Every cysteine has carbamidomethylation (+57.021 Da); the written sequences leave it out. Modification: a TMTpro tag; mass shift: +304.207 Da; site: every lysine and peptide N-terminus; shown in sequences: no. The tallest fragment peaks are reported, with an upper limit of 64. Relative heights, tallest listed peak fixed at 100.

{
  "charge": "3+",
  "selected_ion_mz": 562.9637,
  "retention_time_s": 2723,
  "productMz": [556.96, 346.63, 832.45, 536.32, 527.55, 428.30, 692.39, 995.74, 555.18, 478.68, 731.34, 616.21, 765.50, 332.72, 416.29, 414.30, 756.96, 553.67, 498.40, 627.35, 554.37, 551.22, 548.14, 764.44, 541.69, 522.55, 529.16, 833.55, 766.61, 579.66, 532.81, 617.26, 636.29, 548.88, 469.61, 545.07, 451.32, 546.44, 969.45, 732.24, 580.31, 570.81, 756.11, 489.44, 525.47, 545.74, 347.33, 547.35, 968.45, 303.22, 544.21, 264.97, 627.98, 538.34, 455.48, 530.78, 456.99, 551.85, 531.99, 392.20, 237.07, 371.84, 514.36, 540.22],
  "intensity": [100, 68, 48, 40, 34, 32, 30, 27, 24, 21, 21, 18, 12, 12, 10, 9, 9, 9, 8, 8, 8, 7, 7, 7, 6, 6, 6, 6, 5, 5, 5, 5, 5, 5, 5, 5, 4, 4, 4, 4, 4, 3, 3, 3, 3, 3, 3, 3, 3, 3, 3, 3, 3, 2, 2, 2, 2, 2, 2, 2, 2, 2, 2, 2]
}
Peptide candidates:
1. SYHYTDSLLQR (99%)
PTMs: only the fixed ones | Formula: C69[13C]7H116N18[15N]2O23 | Monoisotopic mass: 1685.8698 Da | Backbone bonds with an ion: 9 of 10 | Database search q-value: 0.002 | From protein: Synemin (SYNM, O15061) | Taxon: Homo sapiens | Precursor neutral mass: 1685.869 Da
Ion assignments: y2 = 303.22; b3 2+ = 346.63; b1 = 392.20; y3 = 416.29; b4 2+ = 428.30; b5 2+ = 478.68; y8 2+ = 498.40; b6-H2O 2+ or a2 = 527.55; b6 2+ = 536.32; b2 = 555.18; precursor-H2O 3+ = 556.96; y5 = 616.21; y5 isotope = 617.26; b8 2+ = 636.29; b3 = 692.39; y6 = 731.34; y6 isotope = 732.24; b10 2+ = 756.96; y7 = 832.45; y7 isotope = 833.55; y8 = 995.74

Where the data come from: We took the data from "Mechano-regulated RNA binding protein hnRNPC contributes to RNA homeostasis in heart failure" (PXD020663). Taxonomy: Homo sapiens. The protease here was trypsin. Acquisition details: instrument Orbitrap Fusion Lumos, fragmentation CID. Fragment tolerance: 0.5 m/z.